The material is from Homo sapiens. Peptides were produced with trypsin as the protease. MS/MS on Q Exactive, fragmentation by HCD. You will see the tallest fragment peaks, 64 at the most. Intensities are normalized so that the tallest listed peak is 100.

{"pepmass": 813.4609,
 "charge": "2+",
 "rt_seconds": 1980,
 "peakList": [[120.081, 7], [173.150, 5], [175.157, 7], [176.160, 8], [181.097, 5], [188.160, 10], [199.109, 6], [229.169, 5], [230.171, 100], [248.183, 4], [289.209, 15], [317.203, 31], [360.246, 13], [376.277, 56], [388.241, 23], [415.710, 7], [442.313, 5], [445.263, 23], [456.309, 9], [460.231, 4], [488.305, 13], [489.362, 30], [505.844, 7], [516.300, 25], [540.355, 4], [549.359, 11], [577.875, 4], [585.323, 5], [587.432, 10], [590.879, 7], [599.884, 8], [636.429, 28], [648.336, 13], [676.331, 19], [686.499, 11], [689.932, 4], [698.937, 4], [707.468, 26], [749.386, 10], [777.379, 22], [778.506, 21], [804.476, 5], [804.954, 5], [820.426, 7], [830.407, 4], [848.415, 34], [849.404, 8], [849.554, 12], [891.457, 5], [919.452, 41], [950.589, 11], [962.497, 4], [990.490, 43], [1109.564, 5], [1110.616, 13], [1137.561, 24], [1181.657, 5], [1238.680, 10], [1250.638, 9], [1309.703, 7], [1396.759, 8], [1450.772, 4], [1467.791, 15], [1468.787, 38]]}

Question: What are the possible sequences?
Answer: (+229.16)-SAGAC(+57.02)TAAAFLK(+229.16) (prob. 99%)

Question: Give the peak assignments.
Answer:
- 120.081: immonium F
- 230.171: whole tag
- 289.209: a1+
- 317.203: b1+
- 360.246: a2+
- 376.277: y1+
- 388.241: b2+
- 445.263: b3+
- 488.305: a4+
- 489.362: y2+
- 516.300: b4+
- 636.429: y3+
- 648.336: a5+
- 676.331: b5+
- 707.468: y4+
- 749.386: a6+
- 777.379: b6+
- 778.506: y5+
- 804.954: precursor-NH3++
- 820.426: a7+
- 830.407: b7-H2O+
- 848.415: b7+
- 891.457: a8+
- 919.452: b8+
- 950.589: y7+
- 962.497: a9+
- 990.490: b9+
- 1109.564: a10+
- 1110.616: y8+
- 1137.561: b10+
- 1181.657: y9+
- 1238.680: y10+
- 1250.638: b11+

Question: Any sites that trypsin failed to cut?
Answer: Zero missed sites.

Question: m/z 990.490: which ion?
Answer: The ion b9+ accounts for m/z 990.490: the first 9 residues (SAGACTAAA), charge 1+.

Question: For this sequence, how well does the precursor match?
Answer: Taking 813.4579 as the calculated m/z, the error equals +3.7 ppm.

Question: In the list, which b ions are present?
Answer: b1, b2, b3, b4, b5, b6, b7, b8, b9, b10 and b11.